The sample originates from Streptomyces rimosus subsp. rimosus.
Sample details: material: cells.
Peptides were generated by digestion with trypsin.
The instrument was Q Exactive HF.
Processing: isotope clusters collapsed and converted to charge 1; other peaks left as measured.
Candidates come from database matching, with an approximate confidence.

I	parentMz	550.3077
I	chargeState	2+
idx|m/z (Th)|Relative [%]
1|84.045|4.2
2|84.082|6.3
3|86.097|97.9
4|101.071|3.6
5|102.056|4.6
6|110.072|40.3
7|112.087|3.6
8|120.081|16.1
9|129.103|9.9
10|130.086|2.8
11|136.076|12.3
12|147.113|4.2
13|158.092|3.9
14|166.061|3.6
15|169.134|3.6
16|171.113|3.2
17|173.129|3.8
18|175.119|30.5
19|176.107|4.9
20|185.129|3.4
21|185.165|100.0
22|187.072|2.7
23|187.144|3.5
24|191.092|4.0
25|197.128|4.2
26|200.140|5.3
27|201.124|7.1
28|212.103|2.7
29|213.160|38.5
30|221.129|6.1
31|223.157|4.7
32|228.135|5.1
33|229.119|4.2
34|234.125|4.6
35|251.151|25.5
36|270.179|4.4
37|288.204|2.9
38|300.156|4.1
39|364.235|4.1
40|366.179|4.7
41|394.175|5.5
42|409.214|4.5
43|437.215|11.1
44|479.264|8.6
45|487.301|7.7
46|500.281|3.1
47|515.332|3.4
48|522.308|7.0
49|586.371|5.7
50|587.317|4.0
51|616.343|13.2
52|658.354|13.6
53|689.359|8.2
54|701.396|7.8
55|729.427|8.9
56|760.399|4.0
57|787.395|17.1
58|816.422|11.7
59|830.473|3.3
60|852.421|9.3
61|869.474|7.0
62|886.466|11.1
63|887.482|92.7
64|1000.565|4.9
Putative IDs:
1. LDAALEAQIR | good, 85%
PTMs: none
Formula: C47H82N14O16
Error: -2.2 ppm
Matched intensity: 25%
Bond coverage: 7 of 9
Neutral mass: 1098.601 Da
Order not shown by the fragments: L1-D2, A7-Q8
Assignments: 84.05 = E-H2O immonium; 86.10 = L/I immonium; 101.07 = Q immonium; 102.06 = E immonium; 112.09 = R-NH3 immonium; 158.09 = y1-NH3; 175.12 = y1; 201.12 = a2; 229.12 = b2; 288.20 = y2; 300.16 = b3; 487.30 = y4; 616.34 = y5; 729.43 = y6